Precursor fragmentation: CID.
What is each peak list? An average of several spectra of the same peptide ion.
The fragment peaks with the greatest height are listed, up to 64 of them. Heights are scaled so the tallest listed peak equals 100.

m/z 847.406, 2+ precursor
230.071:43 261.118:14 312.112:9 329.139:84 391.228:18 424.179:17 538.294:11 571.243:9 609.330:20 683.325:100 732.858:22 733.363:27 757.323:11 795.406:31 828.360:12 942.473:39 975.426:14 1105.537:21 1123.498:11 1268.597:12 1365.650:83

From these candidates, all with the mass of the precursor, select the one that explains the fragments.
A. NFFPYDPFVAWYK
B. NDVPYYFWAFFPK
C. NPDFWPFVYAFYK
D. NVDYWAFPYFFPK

Choice B (NDVPYYFWAFFPK). b and y ions with a match: 0 for A, 12 for B, 1 for C and 5 for D.

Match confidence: 99%
Peak labels:
y10^2+: 683.325
b3: 329.139
y10: 1365.650
b2: 230.071
y7: 942.473
y6: 795.406
y11^2+ iso1: 733.363
y11^2+: 732.858
y8: 1105.537
y5: 609.330
y3: 391.228
int PYY: 424.179
int PY: 261.118
y9: 1268.597
int PYYFWA: 828.360
y4: 538.294
int PYYFW: 757.323
b5-18: 571.243
b3-17: 312.112